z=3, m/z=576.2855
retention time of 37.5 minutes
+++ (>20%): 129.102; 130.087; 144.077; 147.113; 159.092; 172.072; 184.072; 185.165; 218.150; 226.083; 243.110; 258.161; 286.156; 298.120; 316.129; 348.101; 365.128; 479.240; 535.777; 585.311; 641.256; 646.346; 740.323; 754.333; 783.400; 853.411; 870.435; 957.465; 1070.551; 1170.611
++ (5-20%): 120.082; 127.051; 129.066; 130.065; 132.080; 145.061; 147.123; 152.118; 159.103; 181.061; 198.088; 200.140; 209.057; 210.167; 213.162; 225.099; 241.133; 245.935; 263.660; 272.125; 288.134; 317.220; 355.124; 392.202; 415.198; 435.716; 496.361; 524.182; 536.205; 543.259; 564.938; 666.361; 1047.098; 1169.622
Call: NGAEWVISSHDDVVAK
Match probability: 0.99
PTMs: none; Chemical formula: C75H115N21O26; Matched intensity: 71%; Bonds covered: 11 of 15; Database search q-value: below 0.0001; Precursor neutral mass: 1725.835 Da
Peak labels:
  129.07 int GA
  129.10 y1-H2O
  130.09 y1-NH3
  144.08 a2
  147.11 y1
  159.09 W immonium
  172.07 b2
  185.17 int VI-CO
  200.14 y2-H2O
  213.16 int VI
  218.15 y2
  225.10 b3-H2O
  226.08 b3-NH3
  243.11 b3
  258.16 int WV-CO
  286.16 int WV
  288.13 int EW-CO
  298.12 int EW-H2O
  316.13 int EW
  317.22 y3
  355.12 b4-NH3
  392.20 y7^2+
  415.20 int EWV
  435.72 y8^2+
  479.24 y9^2+
  535.78 y10^2+
  585.31 y11^2+
  646.35 y6
  783.40 y7
  853.41 y8-NH3
  870.44 y8
  957.47 y9
  1070.55 y10
  1169.62 y11

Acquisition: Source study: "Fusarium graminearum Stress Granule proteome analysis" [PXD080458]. Taxonomy: Fusarium graminearum. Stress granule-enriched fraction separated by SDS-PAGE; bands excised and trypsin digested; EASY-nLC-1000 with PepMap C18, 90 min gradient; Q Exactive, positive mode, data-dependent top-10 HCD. Enzymatic digestion was performed using trypsin. The instrument was Q Exactive.